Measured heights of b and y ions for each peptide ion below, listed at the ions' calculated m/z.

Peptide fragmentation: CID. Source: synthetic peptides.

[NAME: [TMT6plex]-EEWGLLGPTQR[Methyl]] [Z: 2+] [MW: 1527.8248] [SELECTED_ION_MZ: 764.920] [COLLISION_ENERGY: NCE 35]
# peak_mz  Abundance [%]  ion
359.21  32  b1+
418.24  1  y3+
488.26  62  b2+
515.29  15  y4+
572.32  62  y5+
674.33  28  b3+
685.40  37  y6+
731.36  37  b4+
798.48  11  y7+
844.44  73  b5+
855.50  49  y8+
957.52  100  b6+
1014.55  53  b7+
1041.58  69  y9+
1111.60  2  b8+
1170.63  32  y10+
1212.65  5  b9+
1340.70  19  b10+

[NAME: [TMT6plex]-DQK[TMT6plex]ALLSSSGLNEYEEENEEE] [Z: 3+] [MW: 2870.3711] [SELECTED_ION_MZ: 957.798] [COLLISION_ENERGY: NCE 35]
# peak_mz  Abundance [%]  ion
345.20  17  b1+
415.76  20  b3++
451.28  16  b4++
473.26  1  b2+
507.82  23  b5++
520.19  7  y4+
564.36  59  b6++
607.88  35  b7++
649.23  11  y5+
651.40  38  b8++
694.91  38  b9++
723.42  14  b10++
778.27  22  y6+
779.96  97  b11++
830.51  1  b3+
836.99  39  b12++
901.55  96  b4+
907.32  20  y7+
983.04  55  b14++
1047.56  100  b15++
1070.38  24  y8+
1112.08  50  b16++
1127.72  1  b6+
1176.60  88  b17++
1199.42  16  y9+
1200.07  15  y19++
1214.75  1  b7+
1233.62  34  b18++
1264.10  11  y20++
1298.14  91  b19++
1313.47  30  y10+
1362.67  13  b20++
1426.55  6  y11+
1483.57  14  y12+
1570.60  9  y13+
1657.63  3  y14+
1744.67  11  y15+
1857.75  3  y16+

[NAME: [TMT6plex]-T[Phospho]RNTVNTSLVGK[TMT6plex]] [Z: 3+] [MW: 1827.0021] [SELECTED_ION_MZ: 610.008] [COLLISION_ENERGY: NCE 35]
# peak_mz  Abundance [%]  ion
266.69  1  y3++
284.15  1  b2++
323.23  2  y4++
341.17  2  b3++
376.28  12  y1+
391.69  2  b4++
411.18  4  b1+
433.30  100  y2+
441.23  6  b5++
474.29  3  y7++
498.25  22  b6++
532.37  86  y3+
548.77  15  b7++
567.29  2  b2+
574.35  30  y9++
592.29  17  b8++
631.37  14  y10++
645.45  25  y4+
648.83  46  b9++
681.33  2  b3+
698.36  86  b10++
709.42  10  y11++
726.87  11  b11++
732.48  15  y5+
782.38  1  b4+
833.53  8  y6+
881.44  2  b5+
947.57  10  y7+
995.49  1  b6+
1046.64  2  y8+

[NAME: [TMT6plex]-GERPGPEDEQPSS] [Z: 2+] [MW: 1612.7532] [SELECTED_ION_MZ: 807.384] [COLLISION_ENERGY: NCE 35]
# peak_mz  Abundance [%]  ion
287.19  2  b1+
290.13  11  y3+
412.23  3  b6++
416.23  9  b2+
418.19  1  y4+
476.76  14  b7++
534.27  100  b8++
572.34  13  b3+
598.79  36  b9++
662.26  5  y6+
662.82  74  b10++
664.29  3  y12++
711.35  12  b11++
726.41  3  b5+
754.86  32  b12++
888.36  2  y8+
952.50  6  b7+
1042.43  16  y10+
1067.53  26  b8+
1196.57  12  b9+
1198.53  10  y11+
1324.63  39  b10+

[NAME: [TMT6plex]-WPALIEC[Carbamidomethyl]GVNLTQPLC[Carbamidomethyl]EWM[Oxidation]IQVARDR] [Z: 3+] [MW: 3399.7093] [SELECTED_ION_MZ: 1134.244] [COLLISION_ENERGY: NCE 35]
# peak_mz  Abundance [%]  ion
416.25  17  b1+
697.42  6  b4+
810.51  6  b5+
939.55  11  b6+
1016.51  11  y16++
1231.59  11  y20++
1255.67  6  b9+
1296.11  11  y21++
1352.65  6  y22++
1493.24  100  y25++
1613.81  11  b25++

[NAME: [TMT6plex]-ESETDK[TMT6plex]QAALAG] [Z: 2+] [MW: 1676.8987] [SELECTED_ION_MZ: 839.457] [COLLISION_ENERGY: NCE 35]
# peak_mz  Abundance [%]  ion
331.20  1  y4+
359.21  3  b1+
446.24  2  b2+
574.81  4  b6++
575.29  6  b3+
638.84  14  b7++
660.35  8  y11++
674.36  28  b8++
676.34  2  b4+
709.88  69  b9++
766.42  100  b10++
791.36  37  b5+
801.94  53  b11++
887.55  25  y7+
1002.58  2  y8+
1103.63  4  y9+
1148.62  1  b6+
1232.67  1  y10+
1276.68  1  b7+
1319.70  4  y11+

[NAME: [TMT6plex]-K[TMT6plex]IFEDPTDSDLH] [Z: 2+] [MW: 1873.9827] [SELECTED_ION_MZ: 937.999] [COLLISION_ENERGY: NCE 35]
# peak_mz  Abundance [%]  ion
269.16  1  y2+
471.22  7  y4+
586.25  2  y5+
587.43  7  b1+
687.29  1  y6+
700.51  4  b2+
702.89  26  b8++
746.41  1  b9++
784.35  58  y7+
803.92  92  b10++
847.58  4  b3+
860.46  59  b11++
899.37  5  y8+
976.62  9  b4+
1091.65  100  b5+
1175.49  2  y10+
1288.57  2  y11+
1289.75  3  b7+
1404.78  14  b8+
1491.81  1  b9+
1606.84  10  b10+
1719.92  11  b11+

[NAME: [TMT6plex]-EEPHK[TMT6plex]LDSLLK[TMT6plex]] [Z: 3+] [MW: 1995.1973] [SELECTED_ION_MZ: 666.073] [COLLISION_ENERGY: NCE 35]
# peak_mz  Abundance [%]  ion
345.24  5  y4++
359.21  12  b1+
376.28  19  y1+
459.30  3  y6++
488.26  34  b2+
489.36  21  y2+
540.32  27  b5++
585.31  2  b3+
596.86  14  b6++
602.44  9  y3+
637.93  12  y7++
654.37  100  b7++
689.48  65  y4+
697.89  5  b8++
706.46  9  y8++
722.37  5  b4+
754.43  63  b9++
804.50  11  y5+
810.97  15  b10++
819.50  11  y10++
917.59  12  y6+
1307.74  1  b7+

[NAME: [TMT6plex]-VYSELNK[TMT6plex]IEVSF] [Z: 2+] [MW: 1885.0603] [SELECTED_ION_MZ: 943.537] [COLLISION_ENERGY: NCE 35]
# peak_mz  Abundance [%]  ion
329.24  5  b1+
492.30  5  b2+
579.33  3  b3+
646.88  26  b7++
703.43  31  b8++
708.38  10  b4+
767.95  100  b9++
817.48  78  b10++
821.46  6  b5+
861.00  24  b11++
951.57  3  y6+
1065.61  6  y7+
1178.70  7  y8+
1292.76  2  b7+
1307.74  2  y9+
1394.77  5  y10+
1405.85  2  b8+
1557.84  9  y11+

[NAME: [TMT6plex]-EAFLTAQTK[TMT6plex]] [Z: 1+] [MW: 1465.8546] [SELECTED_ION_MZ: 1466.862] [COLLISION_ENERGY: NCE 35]
# peak_mz  Abundance [%]  ion
430.25  9  b2+
477.32  23  y2+
577.32  41  b3+
605.38  26  y3+
676.42  38  y4+
690.40  51  b4+
777.47  47  y5+
791.45  54  b5+
862.49  45  b6+
890.55  33  y6+
990.55  91  b7+
1037.62  36  y7+
1091.59  47  b8+
1108.66  100  y8+

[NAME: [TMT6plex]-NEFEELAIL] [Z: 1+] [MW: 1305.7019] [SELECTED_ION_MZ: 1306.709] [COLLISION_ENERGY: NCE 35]
# peak_mz  Abundance [%]  ion
473.26  3  b2+
620.32  4  b3+
749.37  8  b4+
878.41  23  b5+
963.50  4  y8+
991.49  36  b6+
1062.53  88  b7+
1175.61  100  b8+

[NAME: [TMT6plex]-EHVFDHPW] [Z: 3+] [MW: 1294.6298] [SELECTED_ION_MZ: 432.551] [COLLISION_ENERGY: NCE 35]
# peak_mz  Abundance [%]  ion
205.10  6  y1+
248.64  10  b2++
298.17  11  b3++
302.15  100  y2+
351.16  7  y5++
359.21  12  b1+
371.71  4  b4++
400.69  16  y6++
496.27  48  b2+
497.75  99  b6++
546.28  6  b7++
554.24  11  y4+
595.34  6  b3+
701.30  27  y5+
742.41  5  b4+
800.37  3  y6+
857.44  16  b5+

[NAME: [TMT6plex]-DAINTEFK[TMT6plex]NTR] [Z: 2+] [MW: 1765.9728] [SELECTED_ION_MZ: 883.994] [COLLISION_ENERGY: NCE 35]
# peak_mz  Abundance [%]  ion
345.20  12  b1+
390.21  2  y3+
416.23  10  b2+
447.77  2  y5++
529.32  9  b3+
562.82  1  y7++
619.84  3  y8++
643.36  9  b4+
676.38  3  y9++
689.39  2  b8++
711.90  100  y10++
744.41  3  b5+
746.41  4  b9++
747.47  3  y4+
796.94  6  b10++
873.45  7  b6+
894.54  17  y5+
1020.52  2  b7+
1023.58  6  y6+
1124.63  8  y7+
1238.67  16  y8+
1351.75  6  y9+
1377.78  1  b8+
1422.79  10  y10+
1491.82  1  b9+
1592.87  3  b10+

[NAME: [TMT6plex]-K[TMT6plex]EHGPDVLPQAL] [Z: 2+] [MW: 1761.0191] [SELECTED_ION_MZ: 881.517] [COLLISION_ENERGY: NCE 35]
# peak_mz  Abundance [%]  ion
428.25  27  y4+
541.33  5  y5+
561.82  46  b6++
587.43  4  b1+
588.31  1  y11++
611.35  29  b7++
640.40  1  y6+
667.90  100  b8++
716.47  16  b2+
780.45  49  b10++
815.97  39  b11++
852.48  4  y8+
853.53  18  b3+
909.50  3  y9+
910.55  6  b4+
1046.56  5  y10+
1122.63  20  b6+
1175.61  2  y11+
1221.70  14  b7+
1334.78  68  b8+